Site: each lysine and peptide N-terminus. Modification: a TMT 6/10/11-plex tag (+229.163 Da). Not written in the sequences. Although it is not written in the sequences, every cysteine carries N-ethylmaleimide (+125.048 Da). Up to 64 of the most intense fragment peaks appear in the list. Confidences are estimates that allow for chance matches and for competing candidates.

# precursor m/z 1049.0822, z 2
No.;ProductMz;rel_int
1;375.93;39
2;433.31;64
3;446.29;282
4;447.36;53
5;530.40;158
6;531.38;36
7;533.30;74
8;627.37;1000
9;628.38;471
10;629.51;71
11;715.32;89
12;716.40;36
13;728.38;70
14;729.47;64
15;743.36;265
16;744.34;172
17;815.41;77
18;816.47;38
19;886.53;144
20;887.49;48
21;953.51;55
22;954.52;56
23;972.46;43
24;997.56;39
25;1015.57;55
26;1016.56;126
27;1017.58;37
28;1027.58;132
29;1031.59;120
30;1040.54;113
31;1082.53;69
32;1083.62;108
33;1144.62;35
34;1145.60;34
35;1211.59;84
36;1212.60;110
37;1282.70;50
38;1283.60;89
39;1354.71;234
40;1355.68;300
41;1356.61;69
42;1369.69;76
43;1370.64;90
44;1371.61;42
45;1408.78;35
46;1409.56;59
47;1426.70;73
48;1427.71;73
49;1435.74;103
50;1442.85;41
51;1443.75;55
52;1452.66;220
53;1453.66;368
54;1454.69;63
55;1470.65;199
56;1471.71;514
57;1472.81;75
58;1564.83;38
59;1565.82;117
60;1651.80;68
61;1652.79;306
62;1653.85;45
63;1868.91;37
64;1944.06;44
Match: TDSPLPLEEASTPPGK, very high, 99%
Precursor mass error: +4.4 ppm
Share of listed intensity explained: 51%
Bonds covered: 11 of 15
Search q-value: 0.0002
Protein: Transmembrane protein 115 (Tmem115, Q9WUH1)
Location: 318-333
Order taken from the database: T1-D2, P4-L5, P6-L7, G15-K16
Peak assignments:
- y2, 433.31
- y3, 530.40
- y4, 627.37
- y5, 728.38
- y6, 815.41
- y7, 886.53
- y8, 1015.57
- y9, 1144.62
- y11, 1354.71
- y13, 1564.83
- y14, 1651.80
- b2, 446.29
- b3, 533.30
- b5, 743.36
- b7, 953.51
- b8, 1082.53
- b9, 1211.59
- b10, 1282.70
- b11, 1369.69
- b12, 1470.65
- y8-H2O, 997.56
- b12-H2O, 1452.66
- a5, 715.32
- b2 iso1, 447.36
- y3 iso1, 531.38
- y4 iso1, 628.38
- y6 iso1, 816.47
- y7 iso1, 887.49

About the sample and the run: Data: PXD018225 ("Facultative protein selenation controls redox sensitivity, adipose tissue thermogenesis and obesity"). Derived from Mus musculus. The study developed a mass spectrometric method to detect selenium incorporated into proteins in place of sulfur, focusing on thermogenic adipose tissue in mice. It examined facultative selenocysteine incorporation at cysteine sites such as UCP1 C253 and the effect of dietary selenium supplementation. Tissue homogenized with TCEP and iodoacetamide or NEM alkylation, LysC/trypsin digestion, C18 SPE; nanoLC C18 180 min gradient, data-dependent MS/MS on Orbitrap (Fusion/Velos), some experiments with TMT SPS-MS3 quantitation. The sample was digested using trypsin. Instrument and fragmentation method: LTQ Orbitrap Velos, CID. Fragment m/z values are accurate only to about 0.5.